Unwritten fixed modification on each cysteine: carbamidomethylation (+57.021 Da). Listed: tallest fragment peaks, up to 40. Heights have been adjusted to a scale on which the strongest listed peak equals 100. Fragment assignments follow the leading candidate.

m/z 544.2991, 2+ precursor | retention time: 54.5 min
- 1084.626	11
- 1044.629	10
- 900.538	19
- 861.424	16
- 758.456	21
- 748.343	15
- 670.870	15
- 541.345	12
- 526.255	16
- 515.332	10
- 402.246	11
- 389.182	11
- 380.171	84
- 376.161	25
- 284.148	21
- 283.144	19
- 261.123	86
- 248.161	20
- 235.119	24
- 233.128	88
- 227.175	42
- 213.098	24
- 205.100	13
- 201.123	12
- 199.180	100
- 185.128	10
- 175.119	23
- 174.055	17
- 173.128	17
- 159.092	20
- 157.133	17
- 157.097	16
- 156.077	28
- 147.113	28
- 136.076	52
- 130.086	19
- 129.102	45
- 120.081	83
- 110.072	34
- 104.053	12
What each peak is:
156.077,y1 +H
213.098,y2 +G
376.161,y3 +Y
748.343,y7
861.424,y8 +I
227.175,b2 +LI
199.180,a2
389.182,internal PAYG
110.072,H immonium
120.081,F immonium
136.076,Y immonium
Interpretation: LIIGFPAYGH (confident, 99%)
Precursor mass error: -2.4 ppm
Share of listed intensity explained: 38%
Bond coverage: 5 of 9
Neutral mass: 1086.584 Da

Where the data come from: Protein cleavage by trypsin. The mass spectrometer was Q Exactive HF-X.